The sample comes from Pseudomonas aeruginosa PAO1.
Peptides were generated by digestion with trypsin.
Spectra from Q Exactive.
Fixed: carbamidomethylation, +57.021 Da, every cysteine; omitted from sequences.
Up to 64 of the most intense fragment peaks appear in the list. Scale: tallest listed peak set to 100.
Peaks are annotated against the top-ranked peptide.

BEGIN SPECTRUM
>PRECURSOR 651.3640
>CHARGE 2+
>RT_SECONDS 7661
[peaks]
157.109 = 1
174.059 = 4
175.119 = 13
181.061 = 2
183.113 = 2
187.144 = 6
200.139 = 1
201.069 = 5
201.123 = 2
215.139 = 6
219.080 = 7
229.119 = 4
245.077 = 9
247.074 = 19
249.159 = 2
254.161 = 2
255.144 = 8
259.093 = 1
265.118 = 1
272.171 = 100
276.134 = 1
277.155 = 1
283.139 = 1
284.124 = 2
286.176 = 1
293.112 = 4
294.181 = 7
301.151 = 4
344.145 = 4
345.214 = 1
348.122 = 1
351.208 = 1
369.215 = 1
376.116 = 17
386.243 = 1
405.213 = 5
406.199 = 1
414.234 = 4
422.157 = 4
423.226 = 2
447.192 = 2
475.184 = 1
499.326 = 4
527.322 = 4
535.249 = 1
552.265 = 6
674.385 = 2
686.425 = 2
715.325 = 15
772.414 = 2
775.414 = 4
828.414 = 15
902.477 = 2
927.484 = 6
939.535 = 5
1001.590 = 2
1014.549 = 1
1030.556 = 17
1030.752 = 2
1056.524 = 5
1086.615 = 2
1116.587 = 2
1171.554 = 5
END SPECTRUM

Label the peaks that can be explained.
y1 +R = 175.119, y2 +P = 272.171, y6 = 775.414, b3 +KGD = 301.151, b4 +L = 414.234, b5 +L = 527.322, b6 +F = 674.385, b9 +QID = 1030.556, y1-H2O = 157.109, y2-H2O = 254.161, y2-NH3 = 255.144, b3-H2O = 283.139, b3-NH3 = 284.124, a5 = 499.326, internal-DL-CO = 201.123, internal-DL = 229.119, internal-FQ = 276.134

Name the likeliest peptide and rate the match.
KGDLLFQIDPR, probability 99%

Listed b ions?
b3, b4, b5, b6 and b9.